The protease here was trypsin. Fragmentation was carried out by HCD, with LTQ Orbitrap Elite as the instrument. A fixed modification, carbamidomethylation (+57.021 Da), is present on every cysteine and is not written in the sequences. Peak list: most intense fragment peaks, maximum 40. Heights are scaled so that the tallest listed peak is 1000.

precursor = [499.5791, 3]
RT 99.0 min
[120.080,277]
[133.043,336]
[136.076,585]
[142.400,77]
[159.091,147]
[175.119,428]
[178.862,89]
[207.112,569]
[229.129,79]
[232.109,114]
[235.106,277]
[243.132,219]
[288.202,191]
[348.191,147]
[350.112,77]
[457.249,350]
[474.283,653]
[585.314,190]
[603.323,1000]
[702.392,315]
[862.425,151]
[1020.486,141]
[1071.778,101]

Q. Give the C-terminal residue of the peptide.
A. Arginine, written R.

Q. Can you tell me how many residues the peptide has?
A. Residue count: 12.

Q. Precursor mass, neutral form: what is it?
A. 1495.715 Da, the result of (m/z minus 1.00728) times 3.

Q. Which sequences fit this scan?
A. AYLEGTCVEWLR
Conf.: firm

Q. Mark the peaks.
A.
C(cam) immonium	133.043
Y immonium	136.076
W immonium	159.091
y1	175.119
a2	207.112
y3-NH3^2	229.129
b2	235.106
LE internal	243.132
y2	288.202
b3	348.191
y3-NH3	457.249
y3	474.283
y4-H2O	585.314
y4	603.323
y5	702.392
y6	862.425
y8	1020.486